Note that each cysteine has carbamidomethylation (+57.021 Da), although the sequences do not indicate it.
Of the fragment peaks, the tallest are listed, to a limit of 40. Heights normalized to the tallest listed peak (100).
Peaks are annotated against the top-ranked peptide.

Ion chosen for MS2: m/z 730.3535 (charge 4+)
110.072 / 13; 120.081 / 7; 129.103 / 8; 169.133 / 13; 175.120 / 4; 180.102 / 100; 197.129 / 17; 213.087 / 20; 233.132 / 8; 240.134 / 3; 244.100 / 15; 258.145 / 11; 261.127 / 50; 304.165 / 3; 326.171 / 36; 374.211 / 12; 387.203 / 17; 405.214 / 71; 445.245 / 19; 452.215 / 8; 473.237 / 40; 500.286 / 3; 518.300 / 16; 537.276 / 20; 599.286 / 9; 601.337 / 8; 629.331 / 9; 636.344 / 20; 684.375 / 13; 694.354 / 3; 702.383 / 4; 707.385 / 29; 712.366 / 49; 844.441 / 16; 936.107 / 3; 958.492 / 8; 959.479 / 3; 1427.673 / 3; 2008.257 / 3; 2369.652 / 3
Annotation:
175.12,y1
537.28,y5
636.34,y6
707.39,y7
844.44,y8
958.49,y9
261.13,b2
374.21,b3
445.25,b4
197.13,b2-CH4SO
233.13,a2
304.17,int. VGF
110.07,immonium H
120.08,immonium F
Sequence: LM(ox)LAQDEERQASLADCLNHAVGFASR [0.90]
Mods: oxidation on M2; Precursor error: +1.3 ppm; Cleavages seen: 9 of 25; Precursor neutral mass: 2917.385 Da; Order not shown by the fragments: L1-M2, Q5-L17, G22-S25

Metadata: Organism(s): Homo sapiens. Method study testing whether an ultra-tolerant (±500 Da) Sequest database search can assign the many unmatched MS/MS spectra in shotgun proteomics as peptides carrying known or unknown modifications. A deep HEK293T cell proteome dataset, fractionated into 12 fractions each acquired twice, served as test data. Sample conditions: strain: HEK293T; material: cells; method: Q Exactive, data-dependent MS/MS. The proteins were cleaved with trypsin. The spectra were recorded with HCD fragmentation.